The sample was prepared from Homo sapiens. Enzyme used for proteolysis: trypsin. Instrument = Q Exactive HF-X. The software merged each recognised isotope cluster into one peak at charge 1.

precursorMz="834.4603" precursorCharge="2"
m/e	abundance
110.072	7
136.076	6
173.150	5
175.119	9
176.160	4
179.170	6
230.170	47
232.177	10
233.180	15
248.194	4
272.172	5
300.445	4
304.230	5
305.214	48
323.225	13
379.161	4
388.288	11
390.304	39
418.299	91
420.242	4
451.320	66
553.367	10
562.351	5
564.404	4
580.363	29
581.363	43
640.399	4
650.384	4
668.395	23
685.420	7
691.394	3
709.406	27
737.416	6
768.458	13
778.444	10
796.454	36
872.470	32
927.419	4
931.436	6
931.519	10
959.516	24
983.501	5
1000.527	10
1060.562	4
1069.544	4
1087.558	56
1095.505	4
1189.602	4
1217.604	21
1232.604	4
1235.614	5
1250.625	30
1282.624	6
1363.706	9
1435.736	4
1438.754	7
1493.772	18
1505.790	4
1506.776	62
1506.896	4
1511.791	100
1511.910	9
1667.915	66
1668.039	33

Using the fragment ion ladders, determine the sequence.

Precursor at m/z 834.4603 and 2+, hence neutral mass 1666.906 Da.

y ladder as read from the C-terminus, with water plus a proton (19.018) as the base:
y1 451.320: +432.302 = K(+304.21)
y2 580.363: +129.043 = E
y3 709.406: +129.043 = E
y4 872.470: +163.064 = Y
y5 1000.527: +128.057 = Q
y6 1087.558: +87.031 = S
y7 1250.625: +163.067 = Y
MH+ exceeds the last y ion by 417.29, corresponding to L/I with the terminal +304.21

The b series is read from the N-terminus and starts from a proton (1.007):
b1 418.299: +417.292 = L/I with the terminal +304.21
b2 581.363: +163.064 = Y
b3 668.395: +87.032 = S
b4 796.454: +128.059 = Q
b5 959.516: +163.062 = Y
b7 1217.604: +258.088 = a gap consistent with E + E
(MH+ - H2O) less the final b ion: 432.30 = K(+304.21)

The matched peptide is [TMTpro]-LYSQYEEK[TMTpro], calculated mass 1666.906 Da. These steps cannot tell L from I.

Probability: 99%
Ion assignments: immonium Y at 136.08 | intact tag at 305.21 | YSQ internal at 379.16 | a1 at 390.30 | b1 at 418.30 | y1 at 451.32 | a2 at 553.37 | y2-H2O at 562.35 | y2 at 580.36 | b2 at 581.36 | a3 at 640.40 | b3-H2O at 650.38 | b3 at 668.40 | y3-H2O at 691.39 | y3 at 709.41 | a4 at 768.46 | b4-H2O at 778.44 | b4 at 796.45 | y4 at 872.47 | a5 at 931.52 | b5 at 959.52 | y5-NH3 at 983.50 | y5 at 1000.53 | y6-H2O at 1069.54 | y6 at 1087.56 | a7 at 1189.60 | b7 at 1217.60 | y7-H2O at 1232.60 | y7 at 1250.63 | prec at 1667.92